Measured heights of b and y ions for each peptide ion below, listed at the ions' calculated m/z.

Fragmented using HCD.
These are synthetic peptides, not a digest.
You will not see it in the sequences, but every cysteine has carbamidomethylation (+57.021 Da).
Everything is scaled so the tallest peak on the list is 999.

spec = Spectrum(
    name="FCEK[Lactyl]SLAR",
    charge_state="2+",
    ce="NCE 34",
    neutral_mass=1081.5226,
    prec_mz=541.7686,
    mz_array=[175.12, 246.16, 446.27, 646.39, 775.43],
    intensity_array=[999, 398, 345, 436, 945],
    ion=["y1", "y2", "y4", "y5", "y6"]
)

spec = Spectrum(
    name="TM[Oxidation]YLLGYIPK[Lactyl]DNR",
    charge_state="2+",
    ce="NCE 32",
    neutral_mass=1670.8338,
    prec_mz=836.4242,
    mz_array=[175.12, 249.09, 289.16, 404.19, 412.15, 489.26, 525.24, 604.30, 638.32, 695.34, 701.36, 814.44, 971.49, 977.51, 1034.53, 1147.61, 1260.69, 1423.76],
    intensity_array=[373, 999, 421, 13, 791, 20, 235, 53, 90, 78, 962, 263, 50, 187, 936, 556, 113, 253],
    ion=["y1", "b2", "y2", "y3", "b3", "y7++", "b4", "y4", "b5", "b6", "y5", "y6", "b8", "y7", "y8", "y9", "y10", "y11"]
)

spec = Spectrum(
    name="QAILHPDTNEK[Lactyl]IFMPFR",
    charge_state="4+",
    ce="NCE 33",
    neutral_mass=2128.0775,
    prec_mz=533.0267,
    mz_array=[175.12, 313.19, 322.19, 330.70, 388.21, 426.27, 495.75, 505.78, 563.33, 660.38, 1010.55],
    intensity_array=[96, 477, 278, 67, 185, 113, 33, 130, 240, 999, 121],
    ion=["y1", "b3", "y2", "b6++", "b7++", "b4", "b9++", "y7++", "b5", "b6", "y7"]
)

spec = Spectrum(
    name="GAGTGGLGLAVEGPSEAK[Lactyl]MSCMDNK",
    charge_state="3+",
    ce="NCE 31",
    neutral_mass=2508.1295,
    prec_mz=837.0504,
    mz_array=[129.07, 131.08, 147.11, 186.09, 261.16, 287.14, 344.16, 376.18, 507.22, 514.26, 571.28, 578.74, 643.26, 684.37, 686.78, 755.40, 763.82, 854.47, 983.52, 1040.54, 1085.44, 1137.59, 1353.66, 1424.70, 1526.63],
    intensity_array=[284, 230, 689, 173, 999, 121, 102, 645, 450, 309, 355, 35, 33, 212, 47, 368, 456, 564, 325, 374, 53, 43, 90, 23, 49],
    ion=["b2", "y2++", "y1", "b3", "y2", "b4", "b5", "y3", "y4", "b7", "b8", "y9++", "y10++", "b9", "y11++", "b10", "y13++", "b11", "b12", "b13", "y8", "b14", "b16", "b17", "y13"]
)

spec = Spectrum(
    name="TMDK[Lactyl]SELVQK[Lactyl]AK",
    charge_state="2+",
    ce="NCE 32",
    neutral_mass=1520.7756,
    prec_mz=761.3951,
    mz_array=[147.11, 218.15, 233.10, 348.12, 418.27, 546.32, 552.77, 645.35, 645.39, 688.34, 758.48, 887.52, 974.55, 1104.52, 1174.67],
    intensity_array=[999, 999, 74, 107, 697, 819, 26, 122, 318, 228, 290, 137, 789, 43, 237],
    ion=["y1", "y2", "b2", "b3", "y3", "y4", "b9++", "y10++", "y5", "b11++", "y6", "y7", "y8", "b9", "y9"]
)

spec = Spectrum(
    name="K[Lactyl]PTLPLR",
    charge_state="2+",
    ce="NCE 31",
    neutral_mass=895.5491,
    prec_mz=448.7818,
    mz_array=[175.12, 249.67, 288.20, 298.18, 300.20, 348.72, 385.26, 399.22, 498.34, 512.31, 599.39, 696.44],
    intensity_array=[384, 4, 32, 298, 15, 310, 334, 35, 169, 63, 565, 999],
    ion=["y1", "y4++", "y2", "b2", "y5++", "y6++", "y3", "b3", "y4", "b4", "y5", "y6"]
)

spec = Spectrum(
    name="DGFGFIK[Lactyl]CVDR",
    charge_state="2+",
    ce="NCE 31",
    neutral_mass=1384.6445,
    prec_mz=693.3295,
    mz_array=[173.06, 175.12, 290.15, 320.12, 377.15, 389.21, 505.26, 524.21, 533.77, 549.24, 637.30, 837.41, 862.45, 997.44, 1066.54, 1211.54, 1213.60, 1270.62],
    intensity_array=[112, 999, 175, 139, 241, 120, 5, 82, 27, 24, 39, 20, 20, 4, 244, 9, 14, 30],
    ion=["b2", "y1", "y2", "b3", "b4", "y3", "y7++", "b5", "y8++", "y4", "b6", "b7", "y6", "b8", "y8", "b10", "y9", "y10"]
)

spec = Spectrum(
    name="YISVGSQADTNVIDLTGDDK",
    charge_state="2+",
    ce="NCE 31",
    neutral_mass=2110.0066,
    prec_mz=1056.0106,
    mz_array=[147.11, 262.14, 277.15, 364.19, 377.17, 434.19, 463.26, 520.28, 535.24, 545.27, 607.31, 648.32, 735.37, 752.86, 763.35, 796.38, 806.40, 874.42, 876.43, 917.94, 921.43, 975.50, 1022.48, 1089.54, 1136.52, 1190.59, 1235.59, 1305.62, 1376.65, 1463.70, 1504.71, 1591.74, 1648.77, 1747.83, 1834.87],
    intensity_array=[186, 371, 741, 470, 76, 881, 43, 47, 836, 31, 80, 584, 44, 69, 999, 27, 59, 93, 853, 40, 25, 204, 27, 163, 50, 379, 153, 481, 379, 20, 192, 167, 447, 53, 236],
    ion=["y1", "y2", "b2", "b3", "y3", "y4", "b4", "b5", "y5", "y10++", "b6", "y6", "b7", "y14++", "y7", "y15++", "b8", "y17++", "y8", "y18++", "b9", "y9", "b10", "y10", "b11", "y11", "b12", "y12", "y13", "b14", "y14", "y15", "y16", "y17", "y18"]
)

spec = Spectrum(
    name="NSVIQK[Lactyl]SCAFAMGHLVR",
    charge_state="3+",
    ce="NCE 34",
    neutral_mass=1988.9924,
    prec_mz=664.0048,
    mz_array=[175.12, 202.08, 274.19, 301.15, 387.27, 414.23, 465.75, 524.33, 581.35, 712.39, 783.43, 930.50, 989.47, 1001.53],
    intensity_array=[617, 471, 187, 795, 196, 174, 89, 190, 819, 592, 999, 918, 117, 576],
    ion=["y1", "b2", "y2", "b3", "y3", "b4", "y8++", "y4", "y5", "y6", "y7", "y8", "b8", "y9"]
)

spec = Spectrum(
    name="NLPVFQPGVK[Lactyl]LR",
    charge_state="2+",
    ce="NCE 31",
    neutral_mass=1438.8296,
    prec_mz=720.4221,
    mz_array=[175.12, 228.13, 288.20, 325.19, 371.23, 424.26, 488.32, 508.80, 571.32, 576.82, 606.86, 633.37, 644.41, 663.40, 699.38, 741.46, 853.46, 869.52, 1016.59, 1115.66, 1212.71],
    intensity_array=[235, 220, 52, 150, 128, 37, 71, 12, 38, 14, 317, 5, 61, 49, 27, 999, 36, 300, 523, 87, 434],
    ion=["y1", "b2", "y2", "b3", "y6++", "b4", "y3", "y8++", "b5", "b10++", "y10++", "b11++", "y5", "y11++", "b6", "y6", "b8", "y7", "y8", "y9", "y10"]
)

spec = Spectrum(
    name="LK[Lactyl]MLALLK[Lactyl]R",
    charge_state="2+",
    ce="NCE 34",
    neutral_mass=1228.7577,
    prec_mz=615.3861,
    mz_array=[175.12, 314.21, 375.24, 445.25, 488.32, 558.33, 558.84, 601.40, 629.37, 672.44, 785.52, 916.56, 1116.68],
    intensity_array=[142, 397, 48, 144, 74, 13, 21, 157, 14, 325, 397, 999, 72],
    ion=["y1", "b2", "y2", "b3", "y3", "b4", "y8++", "y4", "b5", "y5", "y6", "y7", "y8"]
)

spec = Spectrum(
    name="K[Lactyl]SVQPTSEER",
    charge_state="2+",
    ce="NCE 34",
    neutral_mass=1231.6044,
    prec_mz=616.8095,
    mz_array=[175.12, 288.16, 304.16, 311.15, 359.67, 387.22, 433.20, 473.24, 515.28, 520.24, 612.34, 621.28, 718.34, 846.40, 929.46, 945.46, 1032.50],
    intensity_array=[57, 202, 69, 3, 25, 230, 15, 1, 55, 40, 3, 47, 999, 268, 5, 297, 230],
    ion=["y1", "b2", "y2", "y5++", "y6++", "b3", "y3", "y8++", "b4", "y4", "b5", "y5", "y6", "y7", "b8", "y8", "y9"]
)

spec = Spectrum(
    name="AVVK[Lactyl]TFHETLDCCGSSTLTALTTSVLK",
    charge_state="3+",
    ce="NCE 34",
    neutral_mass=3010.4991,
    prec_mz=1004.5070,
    mz_array=[147.11, 171.11, 260.20, 270.18, 359.27, 446.30, 547.34, 648.39, 657.34, 761.48, 832.51, 855.47, 933.56, 984.51, 1046.65, 1085.56, 1147.69, 1198.65, 1234.73, 1313.67, 1321.76, 1371.67, 1378.78],
    intensity_array=[500, 418, 526, 138, 156, 227, 247, 412, 216, 377, 578, 121, 999, 312, 367, 373, 460, 156, 227, 644, 176, 342, 333],
    ion=["y1", "b2", "y2", "b3", "y3", "y4", "y5", "y6", "b11++", "y7", "y8", "b7", "y9", "b8", "y10", "b9", "y11", "b10", "y12", "b11", "y13", "y24++", "y14"]
)

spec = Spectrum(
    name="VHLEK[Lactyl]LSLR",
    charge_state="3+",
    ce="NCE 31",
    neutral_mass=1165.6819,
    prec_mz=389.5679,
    mz_array=[175.12, 188.12, 237.13, 240.13, 244.66, 288.20, 340.19, 344.72, 350.22, 375.24, 440.25, 465.78, 479.26, 488.32, 679.38, 688.44, 792.46, 817.48, 930.56],
    intensity_array=[268, 63, 318, 18, 4, 238, 105, 22, 184, 999, 6, 12, 182, 449, 245, 20, 15, 9, 3],
    ion=["y1", "y3++", "b2", "b4++", "y4++", "y2", "b5++", "y5++", "b3", "y3", "b7++", "y7++", "b4", "y4", "b5", "y5", "b6", "y6", "y7"]
)